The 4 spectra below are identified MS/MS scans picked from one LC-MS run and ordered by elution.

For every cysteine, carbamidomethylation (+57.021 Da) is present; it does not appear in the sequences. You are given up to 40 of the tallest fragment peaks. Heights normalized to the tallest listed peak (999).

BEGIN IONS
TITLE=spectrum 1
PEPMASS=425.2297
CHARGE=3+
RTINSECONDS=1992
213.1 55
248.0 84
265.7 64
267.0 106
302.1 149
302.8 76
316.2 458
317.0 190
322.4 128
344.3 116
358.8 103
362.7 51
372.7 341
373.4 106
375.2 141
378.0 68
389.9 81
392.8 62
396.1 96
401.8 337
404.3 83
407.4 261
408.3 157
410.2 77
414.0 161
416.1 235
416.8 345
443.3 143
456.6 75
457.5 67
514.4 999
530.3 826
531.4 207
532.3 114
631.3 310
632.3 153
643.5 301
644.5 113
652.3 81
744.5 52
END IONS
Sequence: HHQEVISVYR[Label:13C(6)]
Confidence: near certain, 99%
Alternative assignments: n/a
Modifications: a heavy SILAC label on R10
Calculated mass: 1272.6670 Da
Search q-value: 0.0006
Organism: Mus musculus
Observed mass: 1272.667 Da
Residues the ladder does not order: H1-V5, Y9-R10
Explained peaks:
| m/z | ion |
|---|---|
| 265.7 | y4^2+ |
| 316.2 | b5^2+ |
| 322.4 | y5^2+ |
| 344.3 | y2 |
| 362.7 | y6-H2O^2+ |
| 372.7 | b6^2+ |
| 375.2 | a3 |
| 407.4 | b7-H2O^2+ |
| 416.1 | b7^2+ |
| 443.3 | y3 |
| 530.3 | y4 |
| 531.4 | y4 M+1 |
| 631.3 | b5 |
| 632.3 | b5 M+1 |
| 643.5 | y5 |
| 644.5 | y5 M+1 |
| 744.5 | b6 |

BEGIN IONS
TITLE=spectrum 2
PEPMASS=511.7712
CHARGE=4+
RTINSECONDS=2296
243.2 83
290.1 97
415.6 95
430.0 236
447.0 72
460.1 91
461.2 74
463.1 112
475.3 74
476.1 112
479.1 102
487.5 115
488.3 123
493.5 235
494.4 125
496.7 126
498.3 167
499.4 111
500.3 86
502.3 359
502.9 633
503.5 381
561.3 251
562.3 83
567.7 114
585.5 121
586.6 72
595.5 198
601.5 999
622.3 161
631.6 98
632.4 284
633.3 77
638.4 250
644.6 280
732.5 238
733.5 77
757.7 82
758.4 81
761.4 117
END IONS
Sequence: IETWHK[Label:13C(6)]PDLGTQENVHK[Label:13C(6)]
Confidence: near certain, 99%
Alternative assignments: n/a
Modifications: a heavy SILAC label on K6 and a heavy SILAC label on K17
Calculated mass: 2043.0576 Da
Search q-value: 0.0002
Organism: Mus musculus
Observed mass: 2043.056 Da
Residues the ladder does not order: T3-K6, P7-Q12, N14-V15, H16-K17
Explained peaks:
| m/z | ion |
|---|---|
| 243.2 | b2 |
| 290.1 | y2 |
| 415.6 | y11^3+ |
| 460.1 | y8^2+ or y12^3+ |
| 503.5 | y4 |
| 601.5 | y15^3+ |
| 622.3 | y11^2+ |
| 632.4 | y5 |
| 633.3 | y5 M+1 |
| 644.6 | y16^3+ |

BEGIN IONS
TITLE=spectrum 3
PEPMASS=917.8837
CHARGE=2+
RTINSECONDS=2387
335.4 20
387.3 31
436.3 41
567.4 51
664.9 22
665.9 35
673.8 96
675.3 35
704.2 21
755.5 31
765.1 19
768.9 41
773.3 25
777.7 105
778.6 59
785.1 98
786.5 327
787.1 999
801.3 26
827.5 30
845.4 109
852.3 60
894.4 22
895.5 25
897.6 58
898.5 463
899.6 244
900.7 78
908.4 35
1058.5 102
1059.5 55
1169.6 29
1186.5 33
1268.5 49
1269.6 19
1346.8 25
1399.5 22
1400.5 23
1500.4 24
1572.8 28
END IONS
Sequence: MMPECQCPPHMTGPR[Label:13C(6)]
Confidence: near certain, 99%
Alternative assignments: n/a
Modifications: a heavy SILAC label on R15
Calculated mass: 1833.7548 Da
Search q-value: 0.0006
Organism: Mus musculus
Observed mass: 1833.753 Da
Residues the ladder does not order: P3-E4, P8-H10, G13-R15
Explained peaks:
| m/z | ion |
|---|---|
| 335.4 | y3 |
| 436.3 | y4 |
| 567.4 | y5 |
| 664.9 | y11-H2O^2+ |
| 673.8 | y11^2+ |
| 787.1 | y13^2+ |
| 898.5 | y8 |
| 899.6 | y8 M+1 |
| 1058.5 | y9 |
| 1059.5 | y9 M+1 |
| 1169.6 | y10-NH3 |
| 1186.5 | y10 |
| 1268.5 | b10 |
| 1269.6 | b10 M+1 |
| 1399.5 | b11 |
| 1400.5 | b11 M+1 |
| 1572.8 | y13 |

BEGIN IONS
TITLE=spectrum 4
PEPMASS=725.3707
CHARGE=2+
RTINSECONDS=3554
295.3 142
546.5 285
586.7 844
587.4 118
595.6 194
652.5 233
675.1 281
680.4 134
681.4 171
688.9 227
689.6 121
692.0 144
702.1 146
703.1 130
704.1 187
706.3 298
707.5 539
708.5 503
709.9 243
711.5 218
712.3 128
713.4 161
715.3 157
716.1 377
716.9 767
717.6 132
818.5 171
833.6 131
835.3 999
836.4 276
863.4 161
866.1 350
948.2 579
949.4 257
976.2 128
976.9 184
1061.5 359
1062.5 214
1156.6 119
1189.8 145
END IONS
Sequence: FLQLLCENHNR[Label:13C(6)]
Confidence: near certain, 99%
Alternative assignments: n/a
Modifications: a heavy SILAC label on R11
Calculated mass: 1448.7290 Da
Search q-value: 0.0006
Observed mass: 1448.727 Da
Residues the ladder does not order: F1-Q3, E7-H9, N10-R11
Explained peaks:
| m/z | ion |
|---|---|
| 295.3 | y2 |
| 675.1 | y5 |
| 716.1 | parent-H2O^2+ |
| 835.3 | y6 |
| 836.4 | y6 M+1 |
| 948.2 | y7 |
| 949.4 | y7 M+1 |
| 1061.5 | y8 |
| 1062.5 | y8 M+1 |

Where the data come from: The specimen is from Mus musculus. Sample conditions: strain: TtT/GF; material: cultured cells; silac mix: vehicle (light) and TGFβ (heavy); fraction: fraction 14. Proteins were subjected to digestion with trypsin. For these measurements the instrument was LTQ Orbitrap. Fragment masses are of low resolution, good to about 0.5 m/z.